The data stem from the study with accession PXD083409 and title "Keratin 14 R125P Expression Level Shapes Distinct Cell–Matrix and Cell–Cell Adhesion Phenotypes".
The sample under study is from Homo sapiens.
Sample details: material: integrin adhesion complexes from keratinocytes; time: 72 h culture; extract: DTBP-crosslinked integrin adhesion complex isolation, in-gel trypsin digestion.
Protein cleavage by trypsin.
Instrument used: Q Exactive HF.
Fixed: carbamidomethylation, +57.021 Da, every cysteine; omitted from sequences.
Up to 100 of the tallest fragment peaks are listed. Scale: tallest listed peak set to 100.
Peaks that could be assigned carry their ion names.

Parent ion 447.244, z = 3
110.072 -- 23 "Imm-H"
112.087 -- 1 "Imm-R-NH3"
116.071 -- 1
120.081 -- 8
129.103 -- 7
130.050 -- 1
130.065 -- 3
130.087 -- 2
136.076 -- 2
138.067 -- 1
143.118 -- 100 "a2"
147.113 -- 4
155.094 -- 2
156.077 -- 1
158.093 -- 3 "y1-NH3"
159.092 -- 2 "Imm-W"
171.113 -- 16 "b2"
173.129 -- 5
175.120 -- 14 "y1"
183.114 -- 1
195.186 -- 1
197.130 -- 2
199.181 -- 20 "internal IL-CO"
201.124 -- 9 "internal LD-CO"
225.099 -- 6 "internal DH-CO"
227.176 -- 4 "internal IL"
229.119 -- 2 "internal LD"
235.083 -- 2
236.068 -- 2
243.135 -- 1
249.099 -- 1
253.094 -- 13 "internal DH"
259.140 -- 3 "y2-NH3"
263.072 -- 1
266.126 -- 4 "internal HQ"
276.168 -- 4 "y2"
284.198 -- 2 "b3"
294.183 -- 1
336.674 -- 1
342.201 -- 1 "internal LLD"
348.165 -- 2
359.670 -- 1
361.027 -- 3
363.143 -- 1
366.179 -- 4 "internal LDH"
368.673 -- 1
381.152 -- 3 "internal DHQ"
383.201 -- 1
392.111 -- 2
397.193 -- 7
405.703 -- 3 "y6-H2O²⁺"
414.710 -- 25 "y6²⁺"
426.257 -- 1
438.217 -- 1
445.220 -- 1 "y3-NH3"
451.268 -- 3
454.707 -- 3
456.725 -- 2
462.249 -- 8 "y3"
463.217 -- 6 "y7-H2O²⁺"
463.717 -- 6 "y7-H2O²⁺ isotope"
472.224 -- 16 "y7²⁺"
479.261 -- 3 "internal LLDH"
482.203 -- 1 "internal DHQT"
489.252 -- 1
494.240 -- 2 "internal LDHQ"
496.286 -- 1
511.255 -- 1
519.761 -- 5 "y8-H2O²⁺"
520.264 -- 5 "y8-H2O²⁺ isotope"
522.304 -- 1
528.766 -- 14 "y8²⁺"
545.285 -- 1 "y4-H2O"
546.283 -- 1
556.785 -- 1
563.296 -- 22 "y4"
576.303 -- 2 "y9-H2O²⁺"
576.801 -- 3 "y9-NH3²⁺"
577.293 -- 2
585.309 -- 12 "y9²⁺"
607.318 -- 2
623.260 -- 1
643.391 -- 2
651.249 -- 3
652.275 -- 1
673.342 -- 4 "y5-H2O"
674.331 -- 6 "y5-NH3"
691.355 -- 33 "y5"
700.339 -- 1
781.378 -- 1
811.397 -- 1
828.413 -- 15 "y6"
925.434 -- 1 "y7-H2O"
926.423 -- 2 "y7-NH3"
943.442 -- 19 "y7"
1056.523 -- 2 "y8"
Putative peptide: GILLDHQTWTR
Certainty: 99%
Calculated monoisotopic mass: 1338.7044 Da | Cleavages seen: 9 of 10 | Protein: Laminin subunit alpha-3 (LAMA3, Q16787) | Measured neutral mass: 1338.710 Da